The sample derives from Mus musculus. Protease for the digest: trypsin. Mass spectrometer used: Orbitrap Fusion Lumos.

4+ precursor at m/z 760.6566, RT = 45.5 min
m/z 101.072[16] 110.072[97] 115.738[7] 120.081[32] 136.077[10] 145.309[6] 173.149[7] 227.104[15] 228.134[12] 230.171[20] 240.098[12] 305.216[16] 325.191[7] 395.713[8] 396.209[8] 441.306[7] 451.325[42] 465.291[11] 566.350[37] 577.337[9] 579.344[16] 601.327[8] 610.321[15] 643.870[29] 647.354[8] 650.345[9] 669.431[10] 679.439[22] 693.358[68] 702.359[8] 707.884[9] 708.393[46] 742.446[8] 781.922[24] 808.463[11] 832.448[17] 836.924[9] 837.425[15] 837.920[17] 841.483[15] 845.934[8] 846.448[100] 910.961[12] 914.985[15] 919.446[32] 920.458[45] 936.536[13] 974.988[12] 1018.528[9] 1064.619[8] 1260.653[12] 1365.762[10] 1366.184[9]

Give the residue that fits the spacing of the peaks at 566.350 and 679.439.
The interval measures 113.089 and matches leucine or isoleucine (L/I), residue mass 113.084.

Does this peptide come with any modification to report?
Yes. To report: a TMTpro tag on the N-terminus, a TMTpro tag on K2 and a TMTpro tag on K16.

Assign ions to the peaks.
ion	m/z
y(1) +K(+304.21)	451.33
y(2) +D	566.35
y(3) +L	679.44
y(4) +E	808.46
y(5) +Q	936.54
b(4)²⁺	579.34
b(5)²⁺ +E	643.87
b(6)²⁺ +E	708.39
b(7)²⁺ +F	781.92
b(8)²⁺ +E	846.45
b(9)²⁺ +H	914.99
b(9)³⁺	610.32
b(8)-NH3²⁺	837.92
Q immonium	101.07
H immonium	110.07
F immonium	120.08
Y immonium	136.08
cleaved tag	305.22

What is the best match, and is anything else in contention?
(+304.21)-EK(+304.21)YQEEFEHFQQELDK(+304.21), probability 99%

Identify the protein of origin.
Protein ERGIC-53 (Lman1, Q9D0F3), residues 295 to 310.